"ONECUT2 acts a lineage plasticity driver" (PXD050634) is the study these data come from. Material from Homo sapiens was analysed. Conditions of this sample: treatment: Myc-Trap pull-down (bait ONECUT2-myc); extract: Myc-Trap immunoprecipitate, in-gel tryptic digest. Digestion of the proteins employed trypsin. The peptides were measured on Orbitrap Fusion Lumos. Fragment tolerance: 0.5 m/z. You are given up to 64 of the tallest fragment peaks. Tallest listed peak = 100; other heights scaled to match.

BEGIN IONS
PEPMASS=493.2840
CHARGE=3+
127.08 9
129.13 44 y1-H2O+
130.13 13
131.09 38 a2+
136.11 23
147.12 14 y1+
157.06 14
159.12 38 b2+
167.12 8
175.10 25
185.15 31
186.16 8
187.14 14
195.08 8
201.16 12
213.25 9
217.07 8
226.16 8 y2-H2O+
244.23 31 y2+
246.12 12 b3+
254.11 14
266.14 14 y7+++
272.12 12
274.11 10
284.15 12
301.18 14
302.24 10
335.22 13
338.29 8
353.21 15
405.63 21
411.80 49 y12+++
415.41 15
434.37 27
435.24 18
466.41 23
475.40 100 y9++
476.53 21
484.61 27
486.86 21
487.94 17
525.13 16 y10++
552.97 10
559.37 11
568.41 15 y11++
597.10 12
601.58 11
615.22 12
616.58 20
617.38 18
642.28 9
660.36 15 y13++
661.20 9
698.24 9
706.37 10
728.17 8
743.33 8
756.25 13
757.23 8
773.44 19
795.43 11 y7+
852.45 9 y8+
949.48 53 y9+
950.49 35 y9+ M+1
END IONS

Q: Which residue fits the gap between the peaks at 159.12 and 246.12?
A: Between the peaks lies a gap of 87.00, matching serine (S), for which the residue mass is 87.03.

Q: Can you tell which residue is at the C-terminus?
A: K, that is, lysine.

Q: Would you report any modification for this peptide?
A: Nope.

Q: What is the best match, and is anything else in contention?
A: SASPSVPGPTKPKPK (prob. 0.99)

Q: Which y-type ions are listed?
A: y1, y2, y7, y8, y9, y10, y11, y12 and y13.

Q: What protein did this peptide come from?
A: Histone-lysine N-methyltransferase 2A (KMT2A, Q03164), residues 3525 to 3539.

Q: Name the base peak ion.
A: The signal at m/z 475.40 is annotated y9++: the last 9 residues (PGPTKPKPK), charge 2+.